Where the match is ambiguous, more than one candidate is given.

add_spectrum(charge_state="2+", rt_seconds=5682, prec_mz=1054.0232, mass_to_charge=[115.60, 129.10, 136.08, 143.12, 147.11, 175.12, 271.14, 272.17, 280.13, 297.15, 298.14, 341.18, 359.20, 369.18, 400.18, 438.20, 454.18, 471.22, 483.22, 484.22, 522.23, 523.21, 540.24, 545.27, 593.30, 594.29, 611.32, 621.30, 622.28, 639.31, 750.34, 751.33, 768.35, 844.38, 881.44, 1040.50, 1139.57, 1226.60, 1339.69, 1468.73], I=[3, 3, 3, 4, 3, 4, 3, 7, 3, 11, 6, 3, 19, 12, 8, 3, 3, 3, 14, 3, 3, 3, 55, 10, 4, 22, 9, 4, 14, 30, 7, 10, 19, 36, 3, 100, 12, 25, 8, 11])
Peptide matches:
  (-17.03)-QSVANGVEISVPVPSDADSPR - 99%
Molecular formula: C89H143N25O34 | Mass error: +4.2 ppm | Bonds covered: 14 of 20 | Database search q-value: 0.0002 | Neutral mass: 2106.032 Da | Residues whose order the peaks leave open: Q1-V3, P12-V13, P14-D16, A17-D18
Matched peaks: y10 at 1040.50, b6 at 540.24, y8 at 844.38, b7 at 639.31, y12 at 1226.60, y3 at 359.20, b8 at 768.35, b5 at 483.22, b7-NH3 at 622.28, b4 at 369.18, y11 at 1139.57, y14 at 1468.73, y5 at 545.27, b8-NH3 at 751.33, a7 at 611.32, y13 at 1339.69, internal NGVE at 400.18, y2 at 272.17, b8-H2O at 750.34, b3 at 298.14, b7-H2O at 621.30, y1 at 175.12, b6-NH3 at 523.21, internal NGV at 271.14, a4 at 341.18, b9 at 881.44, b3-H2O at 280.13, b6-H2O at 522.23

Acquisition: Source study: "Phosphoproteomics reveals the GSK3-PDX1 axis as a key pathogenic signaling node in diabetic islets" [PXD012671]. Organisms in this study: Homo sapiens and Mus musculus. Sample details: material: pancreatic islets. Proteolysis: trypsin. Acquisition: HCD on Q Exactive.